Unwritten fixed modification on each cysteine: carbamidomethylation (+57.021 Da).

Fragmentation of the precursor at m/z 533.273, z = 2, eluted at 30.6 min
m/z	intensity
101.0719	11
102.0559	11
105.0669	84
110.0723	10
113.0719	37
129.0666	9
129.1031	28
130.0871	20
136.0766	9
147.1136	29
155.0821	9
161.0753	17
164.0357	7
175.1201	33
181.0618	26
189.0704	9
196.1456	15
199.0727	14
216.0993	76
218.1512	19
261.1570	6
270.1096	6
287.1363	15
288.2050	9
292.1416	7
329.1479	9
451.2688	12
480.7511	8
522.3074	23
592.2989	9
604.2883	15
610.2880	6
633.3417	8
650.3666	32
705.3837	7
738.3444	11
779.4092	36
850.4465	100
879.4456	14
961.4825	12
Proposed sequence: SQAEQAYIR, firm, 99%
Modifications: none | Theoretical neutral mass: 1064.5251 Da | Bond coverage: 7 of 8 | Measured neutral mass: 1064.531 Da | Residues the ladder does not order: S1-Q2
Assigned peaks:
101.0719	11	imm. Q
102.0559	11	imm. E
105.0669	84	?
110.0723	10	?
113.0719	37	?
129.0666	9	?
129.1031	28	?
130.0871	20	?
136.0766	9	imm. Y
147.1136	29	?
155.0821	9	?
161.0753	17	?
164.0357	7	?
175.1201	33	y1+
181.0618	26	?
189.0704	9	?
196.1456	15	?
199.0727	14	b2-NH3+
216.0993	76	b2+
218.1512	19	?
261.1570	6	?
270.1096	6	b3-NH3+
287.1363	15	b3+
288.2050	9	y2+
292.1416	7	?
329.1479	9	internal QAE
451.2688	12	y3+
480.7511	8	y8-H2O++
522.3074	23	y4+
592.2989	9	?
604.2883	15	?
610.2880	6	?
633.3417	8	y5-NH3+
650.3666	32	y5+
705.3837	7	?
738.3444	11	?
779.4092	36	y6+
850.4465	100	y7+
879.4456	14	?
961.4825	12	y8-NH3+

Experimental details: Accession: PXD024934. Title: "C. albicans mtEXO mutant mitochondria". Sample organism: Candida albicans. The sample: material: isolated mitochondria; extract: FASP trypsin digest. The proteins had been digested by trypsin. Spectra were acquired by HCD fragmentation; the instrument was LTQ Orbitrap Elite.